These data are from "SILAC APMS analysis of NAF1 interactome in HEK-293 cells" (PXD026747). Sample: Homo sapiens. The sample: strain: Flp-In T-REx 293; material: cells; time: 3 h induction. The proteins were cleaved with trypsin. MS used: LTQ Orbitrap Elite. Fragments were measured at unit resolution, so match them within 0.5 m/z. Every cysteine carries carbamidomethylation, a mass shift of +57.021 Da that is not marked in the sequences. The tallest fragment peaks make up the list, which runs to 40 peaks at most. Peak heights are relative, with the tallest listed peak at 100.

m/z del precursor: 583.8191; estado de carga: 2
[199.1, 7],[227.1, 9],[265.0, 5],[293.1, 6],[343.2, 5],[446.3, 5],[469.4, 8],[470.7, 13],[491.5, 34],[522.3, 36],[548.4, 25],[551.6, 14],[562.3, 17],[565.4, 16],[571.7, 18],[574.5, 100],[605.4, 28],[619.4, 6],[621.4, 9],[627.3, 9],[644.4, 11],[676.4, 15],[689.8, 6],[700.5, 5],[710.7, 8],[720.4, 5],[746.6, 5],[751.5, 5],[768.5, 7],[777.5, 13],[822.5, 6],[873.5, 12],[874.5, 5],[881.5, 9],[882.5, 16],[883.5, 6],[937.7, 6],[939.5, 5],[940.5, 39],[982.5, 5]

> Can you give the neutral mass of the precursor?
1165.624 Da, which is the difference m/z − 1.00728 multiplied by 2.

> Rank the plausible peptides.
LIYTAGGYFR[Label:13C(6)]
Confidence: confident, 99%

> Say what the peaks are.
- 548.4: y4
- 605.4: y5 +G
- 777.5: y7 +TA
- 940.5: y8 +Y
- 470.7: y8^2
- 227.1: b2 +LI
- 562.3: b5 +YTA
- 619.4: b6 +G
- 199.1: a2
- 491.5: y3 or b4
- 676.4: y6 or b7
- 574.5: parent-18^2

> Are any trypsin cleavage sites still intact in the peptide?
Zero.

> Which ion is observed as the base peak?
Peak m/z 574.5 -> parent-18^2: the whole peptide after loss of water.

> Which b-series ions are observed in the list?
b2, b5 and b6.